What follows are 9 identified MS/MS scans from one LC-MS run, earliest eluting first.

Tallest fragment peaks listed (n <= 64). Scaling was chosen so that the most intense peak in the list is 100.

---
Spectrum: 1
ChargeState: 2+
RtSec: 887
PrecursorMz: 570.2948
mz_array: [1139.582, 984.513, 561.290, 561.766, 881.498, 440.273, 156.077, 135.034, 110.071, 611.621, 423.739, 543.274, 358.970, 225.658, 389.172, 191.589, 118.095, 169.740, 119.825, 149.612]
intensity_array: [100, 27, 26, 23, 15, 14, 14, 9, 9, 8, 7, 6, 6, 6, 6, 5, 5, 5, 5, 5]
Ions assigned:
110.071,Imm-H
156.077,y1
440.273,y3
561.290,parent-H2O²⁺
881.498,y7
984.513,b8
1139.582,parent
Proposed sequence: EENDLVRKH [strong, 90%]
Elemental formula: C47H78N16O17
Calculated monoisotopic mass: 1138.5731 Da
Bonds covered: 3 of 8
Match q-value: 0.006
Measured neutral mass: 1138.575 Da

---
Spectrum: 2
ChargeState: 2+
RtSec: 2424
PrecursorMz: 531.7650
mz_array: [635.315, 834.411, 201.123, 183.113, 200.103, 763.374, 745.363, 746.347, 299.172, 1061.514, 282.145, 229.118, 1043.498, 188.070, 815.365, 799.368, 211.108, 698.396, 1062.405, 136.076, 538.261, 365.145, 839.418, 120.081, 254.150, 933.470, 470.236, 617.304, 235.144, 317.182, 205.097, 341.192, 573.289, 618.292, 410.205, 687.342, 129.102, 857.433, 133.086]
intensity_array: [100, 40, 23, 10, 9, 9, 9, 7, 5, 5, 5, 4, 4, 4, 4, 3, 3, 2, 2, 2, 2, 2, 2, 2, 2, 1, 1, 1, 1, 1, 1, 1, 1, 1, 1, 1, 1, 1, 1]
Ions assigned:
120.081,Imm-F
200.103,AQ internal
201.123,a2
211.108,b2-H2O
229.118,b2
282.145,b3-H2O
299.172,VAQ internal
341.192,PSR internal
410.205,b4-H2O
470.236,PSRE internal
538.261,y4
617.304,y5-H2O
618.292,y5-NH3
635.315,y5
745.363,y6-H2O
746.347,y6-NH3
763.374,y6
834.411,y7
933.470,y8
Proposed sequence: EVAQPSREF [very strong, 99%]
Elemental formula: C46H71N13O16
Calculated monoisotopic mass: 1061.5142 Da
Bonds covered: 5 of 8
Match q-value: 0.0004
Measured neutral mass: 1061.515 Da

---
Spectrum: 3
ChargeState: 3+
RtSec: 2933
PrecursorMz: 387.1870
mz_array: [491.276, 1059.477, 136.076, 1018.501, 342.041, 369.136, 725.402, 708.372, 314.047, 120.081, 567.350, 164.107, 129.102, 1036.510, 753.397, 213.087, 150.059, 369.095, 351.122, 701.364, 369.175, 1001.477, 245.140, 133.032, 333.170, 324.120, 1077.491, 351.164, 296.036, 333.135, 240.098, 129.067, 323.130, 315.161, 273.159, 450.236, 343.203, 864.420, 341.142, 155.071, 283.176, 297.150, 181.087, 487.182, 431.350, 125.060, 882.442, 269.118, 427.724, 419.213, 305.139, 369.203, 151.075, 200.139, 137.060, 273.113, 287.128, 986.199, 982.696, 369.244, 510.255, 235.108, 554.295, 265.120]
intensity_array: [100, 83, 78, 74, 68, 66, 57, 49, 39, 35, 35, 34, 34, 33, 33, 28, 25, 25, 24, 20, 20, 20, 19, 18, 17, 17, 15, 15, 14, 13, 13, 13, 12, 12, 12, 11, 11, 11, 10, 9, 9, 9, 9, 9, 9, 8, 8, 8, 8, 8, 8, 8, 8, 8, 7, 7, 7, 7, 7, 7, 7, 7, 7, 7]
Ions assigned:
120.081,Imm-F
136.076,Imm-Y
150.059,y1
200.139,b2
725.402,a6
753.397,b6
864.420,b7-H2O
882.442,b7
Proposed sequence: KAKDFYEQM [strong, 90%]
Elemental formula: C52H78N12O16S
Calculated monoisotopic mass: 1158.5379 Da
Bonds covered: 4 of 8
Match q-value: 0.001
Measured neutral mass: 1158.539 Da

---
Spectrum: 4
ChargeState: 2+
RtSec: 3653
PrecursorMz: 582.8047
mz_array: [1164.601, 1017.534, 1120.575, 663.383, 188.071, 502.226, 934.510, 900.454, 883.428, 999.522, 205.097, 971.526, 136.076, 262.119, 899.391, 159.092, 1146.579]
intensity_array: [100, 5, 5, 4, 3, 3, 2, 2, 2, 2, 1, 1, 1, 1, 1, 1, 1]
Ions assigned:
502.226,b4
663.383,y5
883.428,b7-NH3
900.454,b7
934.510,y7
971.526,a8
999.522,b8
1164.601,parent
Proposed sequence: TERDLREVF [strong, 90%]
Elemental formula: C50H81N15O17
Calculated monoisotopic mass: 1163.5935 Da
Bonds covered: 4 of 8
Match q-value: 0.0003
Measured neutral mass: 1163.595 Da

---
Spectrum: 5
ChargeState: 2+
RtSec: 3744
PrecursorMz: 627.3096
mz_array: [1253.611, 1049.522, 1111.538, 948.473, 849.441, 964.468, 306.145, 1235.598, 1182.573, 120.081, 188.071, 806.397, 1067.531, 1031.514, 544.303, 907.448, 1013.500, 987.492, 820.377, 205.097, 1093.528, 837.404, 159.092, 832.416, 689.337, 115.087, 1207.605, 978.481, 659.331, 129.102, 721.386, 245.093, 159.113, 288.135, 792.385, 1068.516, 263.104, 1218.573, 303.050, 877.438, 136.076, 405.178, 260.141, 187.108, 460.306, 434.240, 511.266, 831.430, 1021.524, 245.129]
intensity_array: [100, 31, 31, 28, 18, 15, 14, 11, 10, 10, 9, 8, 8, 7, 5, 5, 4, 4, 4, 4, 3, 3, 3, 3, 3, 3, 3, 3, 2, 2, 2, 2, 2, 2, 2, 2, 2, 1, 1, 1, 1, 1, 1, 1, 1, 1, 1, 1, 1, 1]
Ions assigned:
115.087,a2
120.081,Imm-F
159.092,Imm-W
205.097,y1
260.141,MK internal
263.104,FD internal
288.135,y2-H2O
306.145,y2
405.178,b4
434.240,y3
544.303,QRMK internal
689.337,b6
721.386,y5
792.385,a7
820.377,b7
831.430,y6-H2O
832.416,y6-NH3
849.441,y6
948.473,b8
964.468,y7
1021.524,a9
1031.514,b9-H2O
1049.522,b9
1093.528,y8-H2O
1111.538,y8
1182.573,y9
1253.611,parent
Proposed sequence: AAFDQRMKTW [very strong, 99%]
Elemental formula: C56H84N16O15S
Calculated monoisotopic mass: 1252.6023 Da
Bonds covered: 9 of 9
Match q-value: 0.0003
Measured neutral mass: 1252.605 Da

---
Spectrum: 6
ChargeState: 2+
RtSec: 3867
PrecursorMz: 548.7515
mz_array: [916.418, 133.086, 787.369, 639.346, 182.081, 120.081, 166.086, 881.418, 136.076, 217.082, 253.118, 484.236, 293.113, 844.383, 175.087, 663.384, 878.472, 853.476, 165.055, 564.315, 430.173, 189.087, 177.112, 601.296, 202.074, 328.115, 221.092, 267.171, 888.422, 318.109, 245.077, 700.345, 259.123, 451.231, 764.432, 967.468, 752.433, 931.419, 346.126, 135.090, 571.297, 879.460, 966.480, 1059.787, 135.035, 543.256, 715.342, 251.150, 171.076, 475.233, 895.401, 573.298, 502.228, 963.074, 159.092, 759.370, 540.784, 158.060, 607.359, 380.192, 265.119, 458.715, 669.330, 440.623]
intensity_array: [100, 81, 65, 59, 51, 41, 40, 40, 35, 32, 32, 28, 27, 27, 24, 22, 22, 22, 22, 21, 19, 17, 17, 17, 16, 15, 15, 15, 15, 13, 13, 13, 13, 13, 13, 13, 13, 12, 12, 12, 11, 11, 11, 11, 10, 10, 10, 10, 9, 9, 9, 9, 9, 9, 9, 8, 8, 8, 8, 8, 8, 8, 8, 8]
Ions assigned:
120.081,Imm-F
136.076,Imm-Y
166.086,y1
253.118,y2
265.119,a2
293.113,b2
380.192,EHL internal
430.173,b3
543.256,b4
715.342,b6
844.383,b7
931.419,b8
Proposed sequence: YEHLTAESF [very strong, 99%]
Elemental formula: C50H69N11O17
Calculated monoisotopic mass: 1095.4873 Da
Bonds covered: 6 of 8
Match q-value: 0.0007
Measured neutral mass: 1095.488 Da
Probably mixed in: SEERVWEY [z=2] - y1 182.081, b2 217.082, b3 346.126, b4 502.228, b5 601.296, b6 787.369, y6 881.418, b7 916.418

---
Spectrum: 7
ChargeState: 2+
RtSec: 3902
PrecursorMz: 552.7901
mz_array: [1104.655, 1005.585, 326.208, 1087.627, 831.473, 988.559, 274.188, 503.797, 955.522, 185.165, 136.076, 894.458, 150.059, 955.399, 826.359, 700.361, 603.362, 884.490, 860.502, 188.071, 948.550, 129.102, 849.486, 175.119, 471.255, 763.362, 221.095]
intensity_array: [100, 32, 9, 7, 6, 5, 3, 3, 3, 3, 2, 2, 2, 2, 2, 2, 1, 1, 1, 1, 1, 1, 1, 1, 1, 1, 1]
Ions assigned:
150.059,y1
221.095,y2
860.502,y7
884.490,b7
955.522,b8
Proposed sequence: DEKRLLEAM [strong, 90%]
Elemental formula: C46H81N13O16S
Calculated monoisotopic mass: 1103.5645 Da
Bonds covered: 3 of 8
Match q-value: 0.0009
Measured neutral mass: 1103.566 Da

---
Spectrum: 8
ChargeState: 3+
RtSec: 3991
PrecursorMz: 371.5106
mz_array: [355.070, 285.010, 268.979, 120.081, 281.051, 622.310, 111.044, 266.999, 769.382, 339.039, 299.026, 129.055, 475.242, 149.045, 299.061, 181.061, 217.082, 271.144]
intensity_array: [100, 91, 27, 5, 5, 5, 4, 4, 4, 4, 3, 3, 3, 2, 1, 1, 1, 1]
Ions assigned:
120.081,Imm-F
217.082,a2
475.242,y3
622.310,y4
769.382,y5
Proposed sequence: DEVFFHRY [strong, 90%]
Elemental formula: C53H69N13O14
Calculated monoisotopic mass: 1111.5087 Da
Bonds covered: 3 of 7
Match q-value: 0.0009
Measured neutral mass: 1111.510 Da

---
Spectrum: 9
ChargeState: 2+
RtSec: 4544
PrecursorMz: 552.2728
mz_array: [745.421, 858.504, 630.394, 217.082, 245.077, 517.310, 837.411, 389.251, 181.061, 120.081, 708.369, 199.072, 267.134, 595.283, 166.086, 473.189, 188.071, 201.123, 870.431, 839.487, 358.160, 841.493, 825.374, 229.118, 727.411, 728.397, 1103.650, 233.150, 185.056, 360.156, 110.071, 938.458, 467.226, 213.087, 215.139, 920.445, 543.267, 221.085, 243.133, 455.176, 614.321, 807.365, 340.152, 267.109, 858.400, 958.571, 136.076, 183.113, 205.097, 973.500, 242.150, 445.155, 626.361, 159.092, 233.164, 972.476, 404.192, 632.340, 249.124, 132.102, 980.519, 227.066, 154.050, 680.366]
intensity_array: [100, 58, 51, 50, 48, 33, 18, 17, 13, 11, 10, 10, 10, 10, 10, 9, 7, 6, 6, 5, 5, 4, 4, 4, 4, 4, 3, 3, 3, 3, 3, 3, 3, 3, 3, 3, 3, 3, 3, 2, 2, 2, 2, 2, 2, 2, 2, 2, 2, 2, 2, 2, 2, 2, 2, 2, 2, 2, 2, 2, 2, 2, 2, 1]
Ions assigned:
110.071,Imm-H
120.081,Imm-F
166.086,y1
249.124,y2-H2O
267.109,b2
267.134,y2
467.226,b4
543.267,parent-H2O²⁺
595.283,b5
708.369,b6
837.411,b7
920.445,b8-H2O
938.458,b8
Proposed sequence: HESLQLETF [strong, 90%]
Elemental formula: C49H74N12O17
Calculated monoisotopic mass: 1102.5295 Da
Bonds covered: 6 of 8
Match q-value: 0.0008
Measured neutral mass: 1102.531 Da
Probably mixed in: DELDLQRTL [z=2] - y1 132.102, y2 233.150, b2 245.077, b3 358.160, y3 389.251, b4 473.189, y4 517.310, y5 630.394, y6 745.421, y7 858.504, b7 870.431

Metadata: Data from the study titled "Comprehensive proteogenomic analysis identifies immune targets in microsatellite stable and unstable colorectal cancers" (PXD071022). Sample origin: Homo sapiens. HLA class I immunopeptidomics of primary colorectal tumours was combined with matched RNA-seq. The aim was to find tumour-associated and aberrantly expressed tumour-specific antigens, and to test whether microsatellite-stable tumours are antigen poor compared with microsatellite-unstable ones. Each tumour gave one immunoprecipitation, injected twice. Enzyme field: none; sample not digested. Instrument used: Orbitrap Ascend.